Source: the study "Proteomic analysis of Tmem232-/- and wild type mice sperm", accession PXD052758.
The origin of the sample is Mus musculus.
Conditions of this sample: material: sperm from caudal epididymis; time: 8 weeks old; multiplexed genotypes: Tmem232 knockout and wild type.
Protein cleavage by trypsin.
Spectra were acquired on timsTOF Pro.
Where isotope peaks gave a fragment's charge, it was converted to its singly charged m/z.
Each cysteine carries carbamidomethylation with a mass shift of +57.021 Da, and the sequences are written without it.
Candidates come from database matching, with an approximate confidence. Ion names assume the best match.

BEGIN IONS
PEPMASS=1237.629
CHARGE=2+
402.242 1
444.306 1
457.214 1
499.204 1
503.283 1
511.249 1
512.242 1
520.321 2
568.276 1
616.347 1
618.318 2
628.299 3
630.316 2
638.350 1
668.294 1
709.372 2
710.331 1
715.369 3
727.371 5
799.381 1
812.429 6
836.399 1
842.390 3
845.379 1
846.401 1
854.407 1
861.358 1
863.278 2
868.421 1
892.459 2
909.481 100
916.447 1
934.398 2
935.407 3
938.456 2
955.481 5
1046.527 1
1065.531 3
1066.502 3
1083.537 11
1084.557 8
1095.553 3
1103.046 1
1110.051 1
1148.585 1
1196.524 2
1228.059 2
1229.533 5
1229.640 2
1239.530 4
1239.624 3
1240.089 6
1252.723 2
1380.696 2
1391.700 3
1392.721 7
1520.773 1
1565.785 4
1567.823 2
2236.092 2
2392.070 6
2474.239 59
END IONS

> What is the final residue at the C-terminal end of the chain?
Arginine, written R.

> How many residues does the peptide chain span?
Residue count: 22.

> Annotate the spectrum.
y3 +QVR 402.242
y5 +DT 618.318
y6 +P 715.369
y7 +P 812.429
y8 +P 909.481
y9 +W 1095.553
y12 +PQA 1391.700
b6 628.299
b7 +V 727.371
b8 +D 842.390
b9 +L 955.481
b10 +Q 1083.537
y10-H2O 1148.585
b9-NH3 938.456
b10-H2O 1065.531
b10-NH3 1066.502
p 2474.239

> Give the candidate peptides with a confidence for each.
AAQTQQVDLQPQAWPPPDTQVR (99%)

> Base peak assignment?
The m/z 909.481 peak is y8, meaning the last 8 residues (PPPDTQVR), charge 1+.

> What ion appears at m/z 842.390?
The ion at m/z 842.390 is b8, corresponding to the first 8 residues (AAQTQQVD), charge 1+.

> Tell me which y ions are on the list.
y3, y5, y6, y7, y8, y9 and y12.

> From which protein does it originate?
KN motif and ankyrin repeat domain-containing protein 2 (Kank2, Q8BX02), residues 307 to 328.